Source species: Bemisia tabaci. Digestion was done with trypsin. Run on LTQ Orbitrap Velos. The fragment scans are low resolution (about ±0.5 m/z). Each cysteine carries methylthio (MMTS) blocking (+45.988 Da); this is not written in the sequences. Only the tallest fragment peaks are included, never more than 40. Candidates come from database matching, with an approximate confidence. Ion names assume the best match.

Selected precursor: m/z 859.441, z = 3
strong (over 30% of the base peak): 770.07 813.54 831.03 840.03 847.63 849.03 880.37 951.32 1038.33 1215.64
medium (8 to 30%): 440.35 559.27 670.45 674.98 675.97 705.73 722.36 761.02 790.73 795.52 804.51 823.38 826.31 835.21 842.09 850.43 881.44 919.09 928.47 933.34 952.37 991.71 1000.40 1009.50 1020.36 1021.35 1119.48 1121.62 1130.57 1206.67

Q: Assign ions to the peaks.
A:
559.27: y5+
823.38: y7+
880.37: y8+
951.32: y9+
1038.33: y10+
1119.48: b11+
670.45: b13++
705.73: b14++
770.07: b15++
813.54: b16++
849.03: b17++
1009.50: b20++
1130.57: b22++
1215.64: b24++
933.34: y9-H2O+
761.02: b15-H2O++
804.51: b16-H2O++
840.03: b17-H2O++
1000.40: b20-H2O++
1121.62: b22-H2O++
1206.67: b24-H2O++
722.36: y6+ or b7+
919.09: b19-H2O++ or y18-H2O++
928.47: y18++ or b19++
881.44: y8+ iso1
952.37: y9+ iso1

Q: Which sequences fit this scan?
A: TSTVVHPLNVAYGAQSAGTYNQGLK (firm, 99%)

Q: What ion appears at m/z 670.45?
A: The ion b13++ accounts for m/z 670.45: the first 13 residues (TSTVVHPLNVAYG), charge 2+.

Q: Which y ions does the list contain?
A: y5, y7, y8, y9 and y10.

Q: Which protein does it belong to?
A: Uncharacterized protein (BEMITA_LOCUS9348, A0A9P0F656), residues 243 to 267.